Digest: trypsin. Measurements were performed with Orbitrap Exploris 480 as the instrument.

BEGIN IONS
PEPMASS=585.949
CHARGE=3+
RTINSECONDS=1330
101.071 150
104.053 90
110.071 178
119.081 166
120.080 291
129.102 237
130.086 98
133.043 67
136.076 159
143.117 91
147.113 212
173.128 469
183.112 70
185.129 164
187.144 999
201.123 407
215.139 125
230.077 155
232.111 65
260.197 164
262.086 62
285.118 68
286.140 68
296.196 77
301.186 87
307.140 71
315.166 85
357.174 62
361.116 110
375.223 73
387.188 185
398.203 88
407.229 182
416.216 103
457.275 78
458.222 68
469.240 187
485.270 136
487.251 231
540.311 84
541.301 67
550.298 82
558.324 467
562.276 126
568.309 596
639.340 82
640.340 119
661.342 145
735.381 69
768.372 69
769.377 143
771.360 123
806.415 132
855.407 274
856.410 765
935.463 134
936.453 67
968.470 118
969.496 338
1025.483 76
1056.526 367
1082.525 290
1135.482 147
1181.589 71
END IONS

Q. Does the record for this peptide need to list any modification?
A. Negative.

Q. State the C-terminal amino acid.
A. The residue is lysine (K).

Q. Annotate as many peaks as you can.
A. 147.113 y1 +K | 407.229 y3 +PY | 735.381 y6 +GRD | 806.415 y7 +A | 935.463 y8 +E | 1082.525 y9 +F | 1181.589 y10 +V | 771.360 y14 2+ | 215.139 b2 +TL | 387.188 b4 +DG | 129.102 y1-H2O | 130.086 y1-NH3 | 187.144 a2 | 230.077 int(DGG) | 286.140 int(LDG) | 361.116 int(DGGM) | 104.053 imm M | 120.080 imm F | 136.076 imm Y

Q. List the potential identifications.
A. TLDGGMVFEAGRDPYK
Match probability: 0.99

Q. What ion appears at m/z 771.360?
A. The peak at m/z 771.360 is y14 2+: the last 14 residues (DGGMVFEAGRDPYK), charge 2+.

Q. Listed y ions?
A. y1, y3, y6, y7, y8, y9, y10 and y14.